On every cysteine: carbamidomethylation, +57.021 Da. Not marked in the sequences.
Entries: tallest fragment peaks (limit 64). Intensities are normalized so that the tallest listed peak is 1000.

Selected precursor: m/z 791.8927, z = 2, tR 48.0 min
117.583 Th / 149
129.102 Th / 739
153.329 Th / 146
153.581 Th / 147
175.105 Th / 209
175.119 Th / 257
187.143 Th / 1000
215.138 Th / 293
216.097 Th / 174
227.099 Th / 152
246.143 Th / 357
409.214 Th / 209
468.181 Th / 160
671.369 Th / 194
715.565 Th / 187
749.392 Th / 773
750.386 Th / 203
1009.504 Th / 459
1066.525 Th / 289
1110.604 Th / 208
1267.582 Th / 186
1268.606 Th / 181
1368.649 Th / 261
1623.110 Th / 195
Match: TLTGGSGPYPSGVAYR
Reliability: good, 90%
Mods: none; Precursor error: -5.0 ppm; Intensity explained: 52%; Protein: Putative Radical SAM protein (NITMOv2_0038, A0A0K2G7C2); Location: 203-218; Organism: Nitrospira moscoviensis; Measured neutral mass: 1581.771 Da
Matched peaks:
117.583 Th / 149 ?
129.102 Th / 739 ?
153.329 Th / 146 ?
153.581 Th / 147 ?
175.105 Th / 209 ?
175.119 Th / 257 y1
187.143 Th / 1000 a2
215.138 Th / 293 b2
216.097 Th / 174 internal TGG
227.099 Th / 152 ?
246.143 Th / 357 ?
409.214 Th / 209 y3
468.181 Th / 160 ?
671.369 Th / 194 ?
715.565 Th / 187 ?
749.392 Th / 773 y7
750.386 Th / 203 ?
1009.504 Th / 459 y9
1066.525 Th / 289 y10
1110.604 Th / 208 ?
1267.582 Th / 186 ?
1268.606 Th / 181 ?
1368.649 Th / 261 y14
1623.110 Th / 195 ?

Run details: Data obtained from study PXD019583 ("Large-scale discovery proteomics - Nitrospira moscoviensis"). Sampled organism(s): Nitrospira moscoviensis. Experimental condition: run type: fraction series; strain: M-1; genome: NZ_CP011801.1; material: cells; medium: NOB mineral salts medium with nitrite; setting: membrane bioreactor, steady state; extract: soluble protein fraction, high pH reversed-phase fractionated; fraction: high pH fraction 4. Enzyme used for proteolysis: trypsin. Source instrument: Q Exactive.